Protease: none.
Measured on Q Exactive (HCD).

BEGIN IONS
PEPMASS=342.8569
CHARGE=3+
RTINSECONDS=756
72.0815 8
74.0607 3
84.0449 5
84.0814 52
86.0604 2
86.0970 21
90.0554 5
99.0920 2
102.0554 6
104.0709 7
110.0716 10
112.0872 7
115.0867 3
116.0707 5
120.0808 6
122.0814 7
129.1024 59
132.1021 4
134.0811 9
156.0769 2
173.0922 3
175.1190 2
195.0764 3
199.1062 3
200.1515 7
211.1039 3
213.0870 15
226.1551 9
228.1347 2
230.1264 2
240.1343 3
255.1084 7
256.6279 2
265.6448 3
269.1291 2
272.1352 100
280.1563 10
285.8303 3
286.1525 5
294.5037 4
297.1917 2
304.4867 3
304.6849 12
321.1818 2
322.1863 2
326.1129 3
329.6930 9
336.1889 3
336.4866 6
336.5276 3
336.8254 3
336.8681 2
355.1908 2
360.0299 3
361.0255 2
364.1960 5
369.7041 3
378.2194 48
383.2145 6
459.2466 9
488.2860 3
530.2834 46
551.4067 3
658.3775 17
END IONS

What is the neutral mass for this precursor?
Applying (m/z − 1.00728) × 3 yields 1025.549 Da.

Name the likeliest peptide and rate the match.
RDPKAHRF - high

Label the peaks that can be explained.
272.1352  b2
84.0814  Imm-K-NH3
378.2194  y6++
530.2834  y4
658.3775  y5
213.0870  internal-DP
110.0716  Imm-H
226.1551  internal-PK
329.6930  y5++
459.2466  y3
255.1084  b2-NH3
112.0872  Imm-R-NH3
120.0808  Imm-F
369.7041  y6-NH3++
265.6448  y4++
322.1863  y2
230.1264  y3++
297.1917  internal-PKA
321.1818  y5-NH3++

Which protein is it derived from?
RANBP2-like and GRIP domain-containing protein 5/6 (RGPD5, Q99666), residues 58 to 65; it is shared, with other genes numbering 2.